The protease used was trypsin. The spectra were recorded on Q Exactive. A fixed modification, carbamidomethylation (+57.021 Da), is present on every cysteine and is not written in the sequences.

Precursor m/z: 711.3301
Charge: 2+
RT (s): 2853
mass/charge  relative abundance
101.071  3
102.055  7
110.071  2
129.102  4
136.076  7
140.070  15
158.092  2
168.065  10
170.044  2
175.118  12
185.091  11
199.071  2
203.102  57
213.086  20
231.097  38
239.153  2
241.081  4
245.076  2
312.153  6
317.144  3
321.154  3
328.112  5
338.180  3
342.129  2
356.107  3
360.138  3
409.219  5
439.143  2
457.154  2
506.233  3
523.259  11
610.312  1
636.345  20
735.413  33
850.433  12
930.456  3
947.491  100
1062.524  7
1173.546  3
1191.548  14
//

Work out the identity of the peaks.
102.055 E immonium | 136.076 Y immonium | 158.092 y1-17 | 175.118 y1 | 203.102 a2 | 213.086 b2-18 | 231.097 b2 | 245.076 internal-ED | 312.153 internal-PDV | 321.154 y2-17 | 328.112 internal-DPD | 338.180 y2 | 342.129 b3-18 | 360.138 b3 | 409.219 y3 | 457.154 b4-18 | 506.233 y4-17 | 523.259 y4 | 636.345 y5 | 735.413 y6 | 850.433 y7 | 930.456 y8-17 | 947.491 y8 | 1062.524 y9 | 1173.546 y10-18 | 1191.548 y10

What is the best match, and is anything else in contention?
1. TEEDPDVLNAYR, probability 0.99